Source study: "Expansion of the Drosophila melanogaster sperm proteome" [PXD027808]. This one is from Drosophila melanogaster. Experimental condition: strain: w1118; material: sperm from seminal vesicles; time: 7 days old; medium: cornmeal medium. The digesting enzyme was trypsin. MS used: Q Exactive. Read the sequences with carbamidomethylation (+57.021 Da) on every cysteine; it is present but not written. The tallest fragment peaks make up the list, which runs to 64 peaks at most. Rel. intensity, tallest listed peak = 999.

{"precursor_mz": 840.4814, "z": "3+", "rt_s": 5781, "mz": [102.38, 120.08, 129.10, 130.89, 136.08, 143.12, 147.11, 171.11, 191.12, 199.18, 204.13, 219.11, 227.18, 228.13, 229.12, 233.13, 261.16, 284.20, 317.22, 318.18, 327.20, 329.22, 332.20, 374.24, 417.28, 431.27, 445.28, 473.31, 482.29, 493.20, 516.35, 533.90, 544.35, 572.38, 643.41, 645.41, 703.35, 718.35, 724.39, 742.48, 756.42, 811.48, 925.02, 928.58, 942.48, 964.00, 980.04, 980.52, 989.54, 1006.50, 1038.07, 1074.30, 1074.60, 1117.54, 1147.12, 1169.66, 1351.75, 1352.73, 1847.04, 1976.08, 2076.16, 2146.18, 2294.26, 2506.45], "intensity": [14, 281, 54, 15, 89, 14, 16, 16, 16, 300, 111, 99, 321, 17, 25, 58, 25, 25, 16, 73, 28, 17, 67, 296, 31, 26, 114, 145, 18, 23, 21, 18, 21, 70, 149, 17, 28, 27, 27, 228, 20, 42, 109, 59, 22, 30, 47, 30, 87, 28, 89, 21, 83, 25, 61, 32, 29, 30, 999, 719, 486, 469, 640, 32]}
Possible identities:
1. LLFAVEPERIPYYSVVAVVGLGK, probability 99%
Chemical formula: C121H191N27O31
Intensity explained: 72%
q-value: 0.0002
Source protein: Cytosol aminopeptidase (S-Lap1, Q9VSM6)
Location: 107-129
Observed mass: 2518.422 Da
Assigned peaks: 120.08 F immonium, 129.10 y1-H2O, 136.08 Y immonium, 143.12 internal AV-CO, 147.11 y1, 171.11 internal AV, 191.12 internal FA-CO, 199.18 a2, 204.13 y2, 219.11 internal FA, 227.18 b2, 228.13 internal GLG, 229.12 internal VE, 261.16 internal LF, 317.22 y3, 318.18 internal FAV, 327.20 internal AVVG, 332.20 internal LFA, 374.24 b3, 417.28 a4, 431.27 internal LFAV, 445.28 b4, 473.31 y5, 516.35 a5, 544.35 b5, 572.38 y6, 643.41 y7, 742.48 y8, 928.58 y10, 980.04 y18-NH3++, 1038.07 y19++, 1147.12 y21++, 1351.75 y13, 1847.04 y17, 1976.08 y18, 2146.18 b19